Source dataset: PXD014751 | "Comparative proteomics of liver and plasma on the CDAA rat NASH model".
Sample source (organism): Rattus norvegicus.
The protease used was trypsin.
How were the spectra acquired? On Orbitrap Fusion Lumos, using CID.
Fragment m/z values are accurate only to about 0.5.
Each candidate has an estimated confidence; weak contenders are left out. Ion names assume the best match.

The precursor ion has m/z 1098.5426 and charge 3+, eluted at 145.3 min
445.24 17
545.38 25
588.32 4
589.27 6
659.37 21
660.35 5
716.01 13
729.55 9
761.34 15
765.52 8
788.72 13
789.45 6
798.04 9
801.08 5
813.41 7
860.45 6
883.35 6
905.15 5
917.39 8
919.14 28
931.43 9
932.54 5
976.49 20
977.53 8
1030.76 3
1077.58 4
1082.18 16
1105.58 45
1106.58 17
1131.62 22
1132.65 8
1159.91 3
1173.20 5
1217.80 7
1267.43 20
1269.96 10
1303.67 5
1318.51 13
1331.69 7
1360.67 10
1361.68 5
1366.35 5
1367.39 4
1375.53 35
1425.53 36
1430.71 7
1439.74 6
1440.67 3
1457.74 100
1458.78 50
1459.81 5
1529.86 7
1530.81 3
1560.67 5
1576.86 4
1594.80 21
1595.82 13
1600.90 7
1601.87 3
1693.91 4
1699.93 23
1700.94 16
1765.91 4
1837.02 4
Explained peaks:
m/z 445.24: y4
m/z 545.38: b3
m/z 659.37: b4
m/z 660.35: b4 isotope
m/z 716.01: b11^2+
m/z 729.55: y16^2+
m/z 761.34: y8
m/z 765.52: b12^2+
m/z 798.04: y17^2+
m/z 813.41: b6
m/z 860.45: y9
m/z 917.39: y28^3+
m/z 919.14: b15^2+
m/z 931.43: y10
m/z 976.49: b7
m/z 977.53: b7 isotope
m/z 1077.58: a8
m/z 1082.18: b19^2+
m/z 1105.58: b8
m/z 1106.58: b8 isotope
m/z 1131.62: y12
m/z 1159.91: y24^2+
m/z 1173.20: b21-H2O^2+
m/z 1217.80: b22^2+
m/z 1267.43: b23^2+
m/z 1269.96: y26^2+
m/z 1303.67: y14
m/z 1318.51: y27^2+
m/z 1331.69: b10
m/z 1360.67: y15
m/z 1361.68: y15 isotope
m/z 1366.35: y28-H2O^2+
m/z 1375.53: y28^2+
m/z 1425.53: b27^2+
m/z 1430.71: b11
m/z 1439.74: y16-H2O
m/z 1457.74: y16
m/z 1458.78: y16 isotope
m/z 1529.86: b12
m/z 1530.81: b12 isotope
m/z 1576.86: y17-H2O
m/z 1594.80: y17
m/z 1595.82: y17 isotope
m/z 1600.90: b13
m/z 1601.87: b13 isotope
m/z 1693.91: y18
m/z 1699.93: b14
m/z 1700.94: b14 isotope
m/z 1837.02: b15
ID: [+229.1629]-SIDNPGYEPEVVAVHPGGDTVAVGGSDGNVR [99%]
Elemental formula: C138[13C]4H222N39[15N]O50; Theoretical neutral mass: 3292.6163 Da; Precursor error: -3.1 ppm; Matched intensity: 90%; Cleavages seen: 19 of 30; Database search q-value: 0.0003; Protein: WD repeat-containing protein 1 (Wdr1, Q5RKI0); Location: 440-470; Protein's organism: Rattus norvegicus; Peptide ends: one end was not made by the enzyme